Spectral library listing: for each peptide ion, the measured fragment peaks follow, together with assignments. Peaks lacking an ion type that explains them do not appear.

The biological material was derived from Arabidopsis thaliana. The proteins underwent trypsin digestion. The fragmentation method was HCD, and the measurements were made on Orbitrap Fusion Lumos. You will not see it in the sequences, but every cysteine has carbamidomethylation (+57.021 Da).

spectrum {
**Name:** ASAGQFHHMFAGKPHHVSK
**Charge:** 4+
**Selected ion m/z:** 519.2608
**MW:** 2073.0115
#mass/charge	relative abundance	ion
159.077	49	b2
186.124	14	int(GK)
212.103	17	b3-H2O
234.145	31	y2
352.696	17	y6^2
470.273	15	y4
479.742	14	y17^4
479.994	14	y17^4 13C
501.502	13	y18^4
501.753	14	y18^4 13C
553.950	15	y14^3
615.644	87	y16^3
639.322	100	y17^3
668.332	49	y18^3
688.355	25	y12^2
704.385	77	y6
756.882	23	y13^2
830.420	22	y14^2
885.930	12	y15-NH3^2
889.500	13	y8
922.960	13	y16^2
}
Estimated confidence: 0.99

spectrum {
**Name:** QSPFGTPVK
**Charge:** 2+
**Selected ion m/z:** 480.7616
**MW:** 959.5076
#mass/charge	relative abundance	ion
101.071	10	a1
120.081	16	immonium F
129.102	24	y1-H2O
130.086	16	y1-NH3
147.113	43	y1
188.103	33	a2
197.129	9	int(PV)
198.087	39	b2-H2O
199.071	15	b2-NH3
216.098	25	b2
296.125	13	b3-NH3
343.234	61	y3
373.216	91	y7^2
403.198	13	int(PFGT)
471.756	54	parent-H2O^2
483.294	15	y5-H2O
501.304	45	y5
648.372	41	y6
727.413	11	y7-H2O
745.425	100	y7
832.456	9	y8
}
Estimated confidence: 0.99